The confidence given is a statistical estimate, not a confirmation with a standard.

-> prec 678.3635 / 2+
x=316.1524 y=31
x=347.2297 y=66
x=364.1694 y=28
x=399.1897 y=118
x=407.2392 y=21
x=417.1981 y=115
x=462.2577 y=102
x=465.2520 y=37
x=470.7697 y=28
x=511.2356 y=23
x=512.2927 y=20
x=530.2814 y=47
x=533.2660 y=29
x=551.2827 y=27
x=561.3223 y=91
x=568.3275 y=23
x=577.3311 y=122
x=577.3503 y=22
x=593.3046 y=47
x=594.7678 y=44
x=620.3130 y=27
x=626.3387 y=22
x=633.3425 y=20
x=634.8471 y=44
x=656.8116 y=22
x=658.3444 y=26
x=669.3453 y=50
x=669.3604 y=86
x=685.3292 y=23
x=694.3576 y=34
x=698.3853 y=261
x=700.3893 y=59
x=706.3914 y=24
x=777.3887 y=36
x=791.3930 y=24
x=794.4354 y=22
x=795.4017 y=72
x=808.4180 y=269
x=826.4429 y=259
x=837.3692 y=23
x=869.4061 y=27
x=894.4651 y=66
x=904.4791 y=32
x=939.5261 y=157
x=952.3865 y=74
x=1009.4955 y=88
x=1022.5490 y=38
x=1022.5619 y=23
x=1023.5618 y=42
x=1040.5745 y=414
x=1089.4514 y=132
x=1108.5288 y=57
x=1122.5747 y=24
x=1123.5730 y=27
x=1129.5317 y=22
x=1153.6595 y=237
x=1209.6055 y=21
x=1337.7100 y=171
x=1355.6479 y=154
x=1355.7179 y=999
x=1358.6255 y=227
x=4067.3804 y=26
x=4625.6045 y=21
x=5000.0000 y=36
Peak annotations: 347.2297: y3 +LSK | 462.2577: y4 +D | 561.3223: y5 +V | 698.3853: y6 +H | 826.4429: y7 +Q | 939.5261: y8 +L | 1040.5745: y9 +T | 1153.6595: y10 +I | 577.3311: y10(2+) | 634.8471: y11(2+) +D | 316.1524: b3 +SDI | 417.1981: b4 +T | 530.2814: b5 +L | 658.3444: b6 +Q | 795.4017: b7 +H | 894.4651: b8 +V | 1009.4955: b9 +D | 1122.5747: b10 +L | 1209.6055: b11 +S | 1022.5619: y9-H2O | 1023.5618: y9-NH3 | 568.3275: y10-H2O(2+) | 626.3387: y11-NH3(2+) | 399.1897: b4-H2O | 777.3887: b7-H2O | 669.3604: precursor-H2O(2+) | 1355.7179: precursor | 1123.5730: b10 isotope
Possible sequences: {"SDITLQHVDLSK": "firm"}
Formula: C58H98N16O21
Monoisotopic mass: 1354.7092 Da
Explained intensity: 65%
Bond coverage: 11 of 11
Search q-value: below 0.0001

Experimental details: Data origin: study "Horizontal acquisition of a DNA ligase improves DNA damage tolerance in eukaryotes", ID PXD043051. Sample from Adineta vaga. Sample details: material: whole animal soluble protein extract. Enzyme: trypsin. Which instrument? timsTOF Pro.